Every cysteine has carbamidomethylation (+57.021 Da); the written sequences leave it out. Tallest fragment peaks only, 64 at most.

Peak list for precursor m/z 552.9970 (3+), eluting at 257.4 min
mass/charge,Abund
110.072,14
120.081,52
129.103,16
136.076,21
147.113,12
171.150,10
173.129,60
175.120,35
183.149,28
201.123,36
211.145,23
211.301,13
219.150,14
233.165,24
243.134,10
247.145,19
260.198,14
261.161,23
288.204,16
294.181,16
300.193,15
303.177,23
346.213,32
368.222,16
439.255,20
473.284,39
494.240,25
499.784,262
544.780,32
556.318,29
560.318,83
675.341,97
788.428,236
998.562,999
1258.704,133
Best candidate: SLVVFLPLLDKEQR
Estimated probability: 99%
Alternative assignments: none
Mass error: +4.9 ppm | Bond coverage: 10 of 13 | Precursor neutral mass: 1655.969 Da
What each peak is: imm. F at 120.081 | a2 at 173.129 | y1 at 175.120 | internal LP-CO at 183.149 | b2 at 201.123 | internal LP at 211.145 | internal VF-CO at 219.150 | internal FL-CO at 233.165 | internal VF at 247.145 | internal FL at 261.161 | b3 at 300.193 | y2 at 303.177 | internal VVF at 346.213 | internal PLLD at 439.255 | y8 2+ at 499.784 | y9 2+ at 556.318 | y4 at 560.318 | y5 at 675.341 | y6 at 788.428 | y8 at 998.562 | y10 at 1258.704

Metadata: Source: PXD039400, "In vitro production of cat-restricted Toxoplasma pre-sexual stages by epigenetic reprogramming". Species listed for the study: Homo sapiens and Toxoplasma gondii RH. The sample: strain: RH AP2XII-1 mAID / AP2XI-2 mAID; material: infected human foreskin fibroblast cells; genotype: AP2XII-1 and AP2XI-2 conditional double knockdown (auxin-inducible degron); treatment: indole-3-acetic acid (AP2 depletion); time: 48 h; medium: DMEM with 10% fetal bovine serum. Enzymatic digestion was performed using trypsin. The mass spectrometer used for acquisition was Q Exactive HF.